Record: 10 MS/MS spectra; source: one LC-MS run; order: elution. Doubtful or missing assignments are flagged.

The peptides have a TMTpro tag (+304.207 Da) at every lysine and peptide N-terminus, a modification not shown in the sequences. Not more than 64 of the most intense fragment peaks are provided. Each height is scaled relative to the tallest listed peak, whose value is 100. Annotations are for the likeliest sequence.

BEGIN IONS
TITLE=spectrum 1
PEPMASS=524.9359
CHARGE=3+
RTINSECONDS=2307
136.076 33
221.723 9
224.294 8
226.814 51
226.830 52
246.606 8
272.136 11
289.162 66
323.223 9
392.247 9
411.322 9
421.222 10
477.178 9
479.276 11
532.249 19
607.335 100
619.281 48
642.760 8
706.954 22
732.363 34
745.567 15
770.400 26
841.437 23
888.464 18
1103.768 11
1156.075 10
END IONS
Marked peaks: b3 (607.335); y2 (289.162); y6 (619.281); y7 (732.363); imm. Y (136.076); b4 (770.400); b5 (841.437); y5 (532.249); b2 (479.276); y2-NH3 (272.136); b1 (392.247)
What it could be: {"SSQYAISGADNR": 0.99}
PTMs: only the fixed ones | Molecular formula: C59[13C]7H106N18[15N]2O24 | Precursor error: -0.4 ppm | Bond coverage: 8 of 11 | Neutral mass: 1571.786 Da

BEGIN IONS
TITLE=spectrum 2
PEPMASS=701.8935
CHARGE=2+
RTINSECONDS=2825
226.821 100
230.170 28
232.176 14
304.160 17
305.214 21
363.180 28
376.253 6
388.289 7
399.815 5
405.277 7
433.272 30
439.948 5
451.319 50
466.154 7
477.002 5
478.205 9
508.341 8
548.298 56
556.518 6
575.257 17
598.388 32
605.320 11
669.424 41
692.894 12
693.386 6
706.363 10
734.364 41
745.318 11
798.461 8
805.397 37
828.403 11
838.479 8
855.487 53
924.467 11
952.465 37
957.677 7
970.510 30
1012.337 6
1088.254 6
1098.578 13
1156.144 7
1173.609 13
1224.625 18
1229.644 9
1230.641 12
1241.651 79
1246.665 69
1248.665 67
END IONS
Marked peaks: b2 (548.298); y5 (855.487); y1 (451.319); b4 (734.364); y3 (669.424); b6 (952.465); b5 (805.397); y2 (598.388); b1 (433.272); y6 (970.510); whole tag (305.214); prec-H2O^2+ (692.894); b3 (605.320); a6 (924.467); a4 (706.363); y4 (798.461); a1 (405.277); prec-NH3^2+ (693.386)
What it could be: {"QDGEAFK": 0.99}
PTMs: only the fixed ones | Molecular formula: C50[13C]14H101N11[15N]4O19 | Precursor error: -1.8 ppm | Bond coverage: 6 of 6 | Neutral mass: 1401.772 Da

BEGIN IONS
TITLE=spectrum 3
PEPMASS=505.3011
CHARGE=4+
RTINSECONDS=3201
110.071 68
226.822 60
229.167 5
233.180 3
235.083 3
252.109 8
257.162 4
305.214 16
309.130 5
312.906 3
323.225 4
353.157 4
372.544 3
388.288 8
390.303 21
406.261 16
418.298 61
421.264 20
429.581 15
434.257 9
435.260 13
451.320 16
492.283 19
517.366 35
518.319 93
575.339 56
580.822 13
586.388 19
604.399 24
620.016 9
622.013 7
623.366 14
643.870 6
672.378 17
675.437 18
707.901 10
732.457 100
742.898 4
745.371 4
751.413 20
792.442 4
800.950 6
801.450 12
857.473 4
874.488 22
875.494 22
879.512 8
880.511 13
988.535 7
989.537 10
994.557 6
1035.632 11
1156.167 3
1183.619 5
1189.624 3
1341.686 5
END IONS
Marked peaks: b5 (732.457); y6^2+ (518.319); imm. H (110.071); b1 (418.298); y7^2+ (575.339); b2 (517.366); b3 (604.399); a1 (390.303); y11^2+ (751.413); b3-H2O (586.388); b7^2+ (492.283); b4 (675.437); y9^2+ (672.378); whole tag (305.214); y8^3+ (429.581); b6^2+ (435.260); y6 (1035.632); y10^2+ (707.901); int(HN) (252.109); y12^2+ (800.950); y8^2+ (643.870); int(GHN) (309.130); y12-NH3^2+ (792.442); y11-NH3^2+ (742.898); int(SAGH) (353.157)
What it could be: {"LVSAGHNPMSIKR": 0.99}
PTMs: only the fixed ones | Molecular formula: C76[13C]14H154N22[15N]4O23S | Precursor error: +0.0 ppm | Bond coverage: 7 of 12 | Neutral mass: 2017.175 Da

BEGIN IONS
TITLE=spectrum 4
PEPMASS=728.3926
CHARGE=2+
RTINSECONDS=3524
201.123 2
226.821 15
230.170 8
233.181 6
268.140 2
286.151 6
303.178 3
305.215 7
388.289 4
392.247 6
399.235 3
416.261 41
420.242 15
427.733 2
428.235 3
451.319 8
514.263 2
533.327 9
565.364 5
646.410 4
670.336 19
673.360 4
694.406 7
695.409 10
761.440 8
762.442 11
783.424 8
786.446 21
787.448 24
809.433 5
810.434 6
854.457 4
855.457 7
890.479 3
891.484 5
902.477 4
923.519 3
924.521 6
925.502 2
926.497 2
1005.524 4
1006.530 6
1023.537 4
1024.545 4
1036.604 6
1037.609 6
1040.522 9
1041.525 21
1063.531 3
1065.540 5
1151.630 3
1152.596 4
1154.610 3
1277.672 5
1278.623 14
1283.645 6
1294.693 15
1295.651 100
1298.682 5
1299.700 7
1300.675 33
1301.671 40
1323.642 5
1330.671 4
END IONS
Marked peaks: y3 (416.261); y7 (786.446); b3 (670.336); b7 (1040.522); b4 (783.424); whole tag (305.215); y2-NH3 (286.151); b1 (392.247); b5 (854.457); y6 (673.360); y2 (303.178); y3-NH3 (399.235); y4-NH3 (514.263); b6 M+1 (926.497); b6 (925.502)
What it could be: {"SYDIAADIQR": 0.99}
PTMs: only the fixed ones | Molecular formula: C57[13C]7H103N15[15N]2O21 | Precursor error: +1.1 ppm | Bond coverage: 7 of 9 | Neutral mass: 1454.771 Da
Looks chimeric with: DLLDENK (2+, m/z 727.92): y1 (451.319); b2 (533.327); y2 (565.364); b3 (646.410); y3 (694.406); b4 (761.440); y4 (809.433); b5 (890.479)

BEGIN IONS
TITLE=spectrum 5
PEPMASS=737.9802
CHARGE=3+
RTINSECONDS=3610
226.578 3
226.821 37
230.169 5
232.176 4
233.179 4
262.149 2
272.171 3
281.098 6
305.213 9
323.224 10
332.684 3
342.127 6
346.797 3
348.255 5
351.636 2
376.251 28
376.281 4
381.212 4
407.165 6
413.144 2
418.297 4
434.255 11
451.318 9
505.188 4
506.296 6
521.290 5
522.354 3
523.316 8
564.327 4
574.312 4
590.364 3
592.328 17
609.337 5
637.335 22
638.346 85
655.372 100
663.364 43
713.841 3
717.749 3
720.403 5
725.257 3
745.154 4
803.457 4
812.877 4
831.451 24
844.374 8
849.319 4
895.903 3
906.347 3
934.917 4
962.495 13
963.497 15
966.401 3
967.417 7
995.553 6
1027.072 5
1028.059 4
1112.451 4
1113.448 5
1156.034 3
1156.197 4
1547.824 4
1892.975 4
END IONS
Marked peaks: b4 (663.364); b6 (831.451); b3 (592.328); b7 M+1 (963.497); b7 (962.495); b1 (434.255); whole tag (305.213); int(PGHD) (407.165); y2 (281.098); b2 (521.290); b3-H2O (574.312); a6 (803.457); a3 (564.327); y15-H2O^2+ (717.749)
What it could be: {"ESAAPAMPGHDGM(ox)GGMGGMM": 0.40, "ESAAPAMPGHDGMGGM(ox)GGMM": 0.35, "ESAAPAMPGHDGMGGMGGM(ox)M": 0.05}
Same sequence; the site is what is uncertain.
Neutral mass: 2210.919 Da

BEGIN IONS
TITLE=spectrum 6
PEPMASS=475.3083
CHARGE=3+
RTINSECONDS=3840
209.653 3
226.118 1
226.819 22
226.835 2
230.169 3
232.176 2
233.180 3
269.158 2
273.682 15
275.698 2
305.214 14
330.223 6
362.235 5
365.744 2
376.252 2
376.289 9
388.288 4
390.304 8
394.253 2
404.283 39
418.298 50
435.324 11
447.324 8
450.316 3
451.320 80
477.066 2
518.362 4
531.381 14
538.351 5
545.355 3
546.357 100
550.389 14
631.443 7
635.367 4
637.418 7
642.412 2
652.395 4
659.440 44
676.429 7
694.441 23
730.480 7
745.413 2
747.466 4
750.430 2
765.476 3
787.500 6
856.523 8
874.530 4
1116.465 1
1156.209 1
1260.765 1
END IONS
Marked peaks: b2 (546.357); y1 (451.320); b1 (418.298); b3 (659.440); y4 (694.441); whole tag (305.214); y2 (550.389); b6-H2O (856.523); a1 (390.304); y3 (637.418); b4 (730.480); y4-H2O (676.429); a3 (631.443); b5 (787.500); a2 (518.362); b6 (874.530); y5-H2O (747.466); y5 (765.476); b3-NH3 (642.412); y2^2+ (275.698)
What it could be: {"LQLAGSVK": 0.99}
PTMs: only the fixed ones | Molecular formula: C52[13C]14H116N12[15N]4O17 | Precursor error: -1.7 ppm | Bond coverage: 7 of 7 | Neutral mass: 1422.903 Da

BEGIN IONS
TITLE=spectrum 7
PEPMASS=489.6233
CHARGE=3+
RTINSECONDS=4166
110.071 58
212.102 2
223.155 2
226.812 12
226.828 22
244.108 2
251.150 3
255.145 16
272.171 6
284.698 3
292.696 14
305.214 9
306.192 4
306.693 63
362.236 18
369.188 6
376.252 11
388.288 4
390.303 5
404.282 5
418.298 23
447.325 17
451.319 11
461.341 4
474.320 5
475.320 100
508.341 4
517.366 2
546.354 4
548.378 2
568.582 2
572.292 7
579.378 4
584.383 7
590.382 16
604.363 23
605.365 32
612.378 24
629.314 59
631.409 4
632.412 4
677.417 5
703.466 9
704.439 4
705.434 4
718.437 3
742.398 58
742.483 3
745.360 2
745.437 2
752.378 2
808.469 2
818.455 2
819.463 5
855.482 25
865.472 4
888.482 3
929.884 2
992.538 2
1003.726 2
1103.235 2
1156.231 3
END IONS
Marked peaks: b2 (475.320); b3^2+ (306.693); y5 (629.314); imm. H (110.071); y6 (742.398); y7 (855.482); b3 (612.378); b1 (362.236); a2 (447.325); y2-NH3 (255.145); whole tag (305.214); a3 (584.383); y4 (572.292); y3-NH3 (369.188); y2 (272.171); int(LH) (251.150); int(GW) (244.108); int(LH-CO) (223.155); int(NP) (212.102); y8 (992.538)
What it could be: {"GLHLIGWNPR": 0.99}
PTMs: only the fixed ones | Molecular formula: C62[13C]7H108N18[15N]2O15 | Precursor error: +0.1 ppm | Bond coverage: 7 of 9 | Neutral mass: 1465.848 Da

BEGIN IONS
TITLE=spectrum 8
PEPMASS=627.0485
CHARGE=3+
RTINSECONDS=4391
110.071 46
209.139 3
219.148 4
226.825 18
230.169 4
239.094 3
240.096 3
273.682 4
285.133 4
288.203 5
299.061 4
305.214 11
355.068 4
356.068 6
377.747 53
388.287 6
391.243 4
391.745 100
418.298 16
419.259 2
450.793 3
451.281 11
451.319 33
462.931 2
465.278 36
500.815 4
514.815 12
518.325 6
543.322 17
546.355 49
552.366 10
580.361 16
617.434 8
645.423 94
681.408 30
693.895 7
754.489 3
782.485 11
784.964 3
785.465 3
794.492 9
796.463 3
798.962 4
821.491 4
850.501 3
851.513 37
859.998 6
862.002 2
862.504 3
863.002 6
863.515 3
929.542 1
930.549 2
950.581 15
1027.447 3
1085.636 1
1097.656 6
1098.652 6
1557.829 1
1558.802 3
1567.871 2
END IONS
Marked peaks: b4^2+ (391.745); b3 (645.423); b2 (546.355); imm. H (110.071); y5 (851.513); b5^2+ (465.278); y1 (451.319); y3 (681.408); b7^2+ (543.322); y2 (580.361); b1 (418.298); y6 (950.581); b6^2+ (514.815); b4 (782.485); whole tag (305.214); y4 (794.492); a3 (617.434); y7 M+1 (1098.652); y7 (1097.656); int(HF) (285.133); a4 (754.489); b7 (1085.636); b5 (929.542)
What it could be: {"IQVHFVGLTEK": 0.99}
PTMs: only the fixed ones | Molecular formula: C75[13C]14H145N17[15N]4O22 | Precursor error: +0.7 ppm | Bond coverage: 10 of 10 | Neutral mass: 1878.124 Da

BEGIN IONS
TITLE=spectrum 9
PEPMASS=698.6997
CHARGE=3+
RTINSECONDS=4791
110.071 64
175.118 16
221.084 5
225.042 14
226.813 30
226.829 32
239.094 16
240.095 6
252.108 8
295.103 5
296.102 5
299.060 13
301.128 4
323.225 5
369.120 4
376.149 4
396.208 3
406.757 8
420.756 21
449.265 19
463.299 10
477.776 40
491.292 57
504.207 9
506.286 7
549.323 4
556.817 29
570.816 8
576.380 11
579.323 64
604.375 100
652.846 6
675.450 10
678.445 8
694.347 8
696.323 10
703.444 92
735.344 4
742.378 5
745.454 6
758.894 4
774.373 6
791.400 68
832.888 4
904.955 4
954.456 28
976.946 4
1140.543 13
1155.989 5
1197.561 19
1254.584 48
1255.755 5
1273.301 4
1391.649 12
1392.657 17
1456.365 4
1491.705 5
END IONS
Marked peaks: b2 (604.375); b3 (703.444); y6 (791.400); y4 (579.323); imm. H (110.071); b1 (491.292); y10 (1254.584); b6^2+ (477.776); y7 (954.456); b4^2+ (420.756); y9 (1197.561); b5^2+ (449.265); y11 M+1 (1392.657); y1 (175.118); y8 (1140.543); y11 (1391.649); a2 (576.380); a3 (675.450); y11^2+ (696.323); a1 (463.299); int(PDYQ) (504.207); y5 (694.347); b7^2+ (570.816); int(HGG) (252.108); y6-NH3 (774.373); int(YPD) (376.149); int(GGW) (301.128); y6^2+ (396.208)
What it could be: {"WIVHGGWYPDYQLR": 0.99}
PTMs: only the fixed ones | Molecular formula: C95[13C]7H141N23[15N]2O23 | Precursor error: -1.7 ppm | Bond coverage: 11 of 13 | Neutral mass: 2093.077 Da

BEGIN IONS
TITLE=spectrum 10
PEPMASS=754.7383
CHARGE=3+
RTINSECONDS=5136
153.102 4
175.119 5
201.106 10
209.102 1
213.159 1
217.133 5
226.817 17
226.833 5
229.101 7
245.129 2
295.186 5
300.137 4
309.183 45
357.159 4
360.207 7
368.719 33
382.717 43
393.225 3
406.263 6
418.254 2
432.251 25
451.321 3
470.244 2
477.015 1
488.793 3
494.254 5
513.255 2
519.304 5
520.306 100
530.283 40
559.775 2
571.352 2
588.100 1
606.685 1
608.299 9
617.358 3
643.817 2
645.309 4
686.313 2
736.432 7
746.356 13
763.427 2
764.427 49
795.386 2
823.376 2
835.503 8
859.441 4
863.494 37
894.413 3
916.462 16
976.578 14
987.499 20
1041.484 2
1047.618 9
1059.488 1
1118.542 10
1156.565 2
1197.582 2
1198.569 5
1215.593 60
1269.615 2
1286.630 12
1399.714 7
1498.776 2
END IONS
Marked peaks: b2 (520.306); y11 (1215.593); b4 (764.427); y4 (530.283); b5 (863.494); y9 (987.499); y8 (916.462); b6 (976.578); y6 (746.356); y12 (1286.630); int(PM-CO) (201.106); y10 (1118.542); y11^2+ (608.299); b7 (1047.618); a5 (835.503); y13 (1399.714); a4 (736.432); int(PM) (229.101); b1 (406.263); y11-NH3 (1198.569); int(PF-CO) (217.133); y9^2+ (494.254); y1 (175.119); int(APM) (300.137); y7 (859.441); y5 (645.309); int(PMAG) (357.159); y3 (393.225); b3 (617.358); y12-NH3 (1269.615); y14 (1498.776); int(PF) (245.129); y10^2+ (559.775); y11-H2O (1197.582); y4-NH3 (513.255); y12^2+ (643.817); int(PMAGI) (470.244); int(VL) (213.159); int(HA) (209.102)
What it could be: {"TNPFVLAPMAGITDHAFR": 0.99}
PTMs: only the fixed ones | Molecular formula: C97[13C]7H161N25[15N]2O27S | Precursor error: -0.9 ppm | Bond coverage: 16 of 17 | Neutral mass: 2261.193 Da

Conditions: Taxon: Bdellovibrio bacteriovorus HD100. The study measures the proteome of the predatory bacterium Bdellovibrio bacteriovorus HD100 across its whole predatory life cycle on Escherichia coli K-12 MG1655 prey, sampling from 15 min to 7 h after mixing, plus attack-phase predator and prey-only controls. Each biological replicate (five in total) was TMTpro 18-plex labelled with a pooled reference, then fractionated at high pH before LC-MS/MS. The sample: strain: HD100 and K-12 MG1655; material: cell pellet; genotype: wild type; medium: Ca/HEPES buffer. The protease here was trypsin. Measured on Orbitrap Fusion Lumos.